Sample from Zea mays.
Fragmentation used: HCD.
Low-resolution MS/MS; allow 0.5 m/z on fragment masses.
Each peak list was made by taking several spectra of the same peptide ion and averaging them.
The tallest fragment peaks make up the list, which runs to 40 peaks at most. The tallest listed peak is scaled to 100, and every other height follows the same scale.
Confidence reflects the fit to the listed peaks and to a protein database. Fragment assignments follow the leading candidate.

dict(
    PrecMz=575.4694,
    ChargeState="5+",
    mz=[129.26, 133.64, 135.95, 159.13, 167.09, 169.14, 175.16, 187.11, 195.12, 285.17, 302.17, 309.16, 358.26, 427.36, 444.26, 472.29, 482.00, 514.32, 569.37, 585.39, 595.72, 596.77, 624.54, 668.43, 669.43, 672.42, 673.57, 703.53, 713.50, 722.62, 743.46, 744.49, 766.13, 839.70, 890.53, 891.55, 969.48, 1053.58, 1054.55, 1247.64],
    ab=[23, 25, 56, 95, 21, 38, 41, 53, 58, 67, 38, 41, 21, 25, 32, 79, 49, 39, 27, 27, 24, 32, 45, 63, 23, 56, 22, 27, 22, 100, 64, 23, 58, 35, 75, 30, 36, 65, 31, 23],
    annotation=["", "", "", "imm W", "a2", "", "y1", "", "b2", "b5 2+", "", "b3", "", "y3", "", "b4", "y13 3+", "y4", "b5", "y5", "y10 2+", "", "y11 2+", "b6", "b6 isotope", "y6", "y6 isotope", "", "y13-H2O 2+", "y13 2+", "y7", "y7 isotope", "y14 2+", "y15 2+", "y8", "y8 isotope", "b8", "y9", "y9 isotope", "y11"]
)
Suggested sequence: GHNYPVWDVQFSPVGHYFASASHDR [0.99]
Modified residues: none | Chemical formula: C132H177N37O37 | Theoretical neutral mass: 2872.3106 Da | Bond coverage: 19 of 24 | Order taken from the database: G1-H2, W7-D8, V9-Q10, P13-V14, H23-D24